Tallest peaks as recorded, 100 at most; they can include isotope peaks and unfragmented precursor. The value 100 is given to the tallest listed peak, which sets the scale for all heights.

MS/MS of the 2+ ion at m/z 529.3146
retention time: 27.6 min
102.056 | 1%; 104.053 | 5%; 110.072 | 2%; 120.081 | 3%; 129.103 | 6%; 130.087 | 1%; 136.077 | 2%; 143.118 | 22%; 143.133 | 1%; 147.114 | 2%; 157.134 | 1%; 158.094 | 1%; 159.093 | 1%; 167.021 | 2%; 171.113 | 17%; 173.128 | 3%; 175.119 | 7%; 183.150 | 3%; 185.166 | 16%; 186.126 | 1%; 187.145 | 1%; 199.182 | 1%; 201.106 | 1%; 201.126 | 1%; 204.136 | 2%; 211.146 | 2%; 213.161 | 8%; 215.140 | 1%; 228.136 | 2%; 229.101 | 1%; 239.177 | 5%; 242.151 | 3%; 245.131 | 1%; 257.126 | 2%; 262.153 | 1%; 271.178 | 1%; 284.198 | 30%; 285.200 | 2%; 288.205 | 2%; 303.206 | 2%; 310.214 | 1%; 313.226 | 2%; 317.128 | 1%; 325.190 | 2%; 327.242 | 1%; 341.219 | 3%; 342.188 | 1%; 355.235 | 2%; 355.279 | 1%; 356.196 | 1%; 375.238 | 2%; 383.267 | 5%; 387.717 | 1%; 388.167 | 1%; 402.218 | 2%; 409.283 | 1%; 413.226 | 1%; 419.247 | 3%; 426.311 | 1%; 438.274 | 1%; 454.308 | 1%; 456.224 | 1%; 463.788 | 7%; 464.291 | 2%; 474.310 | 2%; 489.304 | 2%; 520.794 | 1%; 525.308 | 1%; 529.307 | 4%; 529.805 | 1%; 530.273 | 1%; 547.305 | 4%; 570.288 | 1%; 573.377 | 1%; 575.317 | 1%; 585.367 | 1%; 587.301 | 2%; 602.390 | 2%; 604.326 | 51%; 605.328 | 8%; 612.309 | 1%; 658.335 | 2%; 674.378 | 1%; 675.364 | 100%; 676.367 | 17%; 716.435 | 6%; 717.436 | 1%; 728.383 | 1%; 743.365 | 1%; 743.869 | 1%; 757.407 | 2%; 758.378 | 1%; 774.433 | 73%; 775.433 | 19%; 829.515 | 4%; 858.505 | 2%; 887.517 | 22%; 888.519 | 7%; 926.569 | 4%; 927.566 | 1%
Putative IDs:
- GIIVAGQMLR, probability 99%
Modifications: none; Chemical formula: C46H84N14O12S; Mass error: +3.1 ppm; Matched intensity: 79%; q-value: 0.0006; Species: Nitratidesulfovibrio vulgaris; Observed mass: 1056.615 Da; Residues whose order the peaks leave open: G1-I2
Identified fragments: 104.053 (imm(M)) | 143.118 (a(2)) | 158.094 (y(1)-17) | 171.113 (b(2)) | 175.119 (y(1)) | 185.166 (internal IV-28) | 213.161 (internal IV) | 228.136 (internal VAG) | 245.131 (internal ML) | 257.126 (internal AGQ) | 271.178 (y(2)-17) | 284.198 (b(3)) | 285.200 (b(3) iso1) | 288.205 (y(2)) | 317.128 (internal GQM) | 341.219 (internal IVAG) | 356.196 (internal VAGQ) | 383.267 (b(4)) | 387.717 (y(7)^2) | 388.167 (internal AGQM) | 402.218 (y(3)-17) | 419.247 (y(3)) | 426.311 (a(5)) | 454.308 (b(5)) | 547.305 (y(4)) | 587.301 (y(5)-17) | 604.326 (y(5)) | 605.328 (y(5) iso1) | 658.335 (y(6)-17) | 675.364 (y(6)) | 676.367 (y(6) iso1) | 757.407 (y(7)-17) | 774.433 (y(7)) | 775.433 (y(7) iso1) | 887.517 (y(8)) | 888.519 (y(8) iso1)

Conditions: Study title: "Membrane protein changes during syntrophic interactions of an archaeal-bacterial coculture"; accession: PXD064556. Species in the dataset: Nitratidesulfovibrio vulgaris str. Hildenborough and Methanococcus maripaludis S2. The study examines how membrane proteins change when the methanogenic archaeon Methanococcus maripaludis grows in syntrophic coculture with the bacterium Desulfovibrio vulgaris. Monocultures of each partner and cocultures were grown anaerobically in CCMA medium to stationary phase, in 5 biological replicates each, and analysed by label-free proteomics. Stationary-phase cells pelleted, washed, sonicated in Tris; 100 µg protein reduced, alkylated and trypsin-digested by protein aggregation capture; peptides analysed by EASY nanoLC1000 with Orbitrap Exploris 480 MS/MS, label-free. Recorded for this sample: material: whole cells; medium: CCMA medium, anaerobic, 37 °C; time: stationary phase. The sample was digested using trypsin. MS instrument: Orbitrap Exploris 480 | fragmentation: HCD.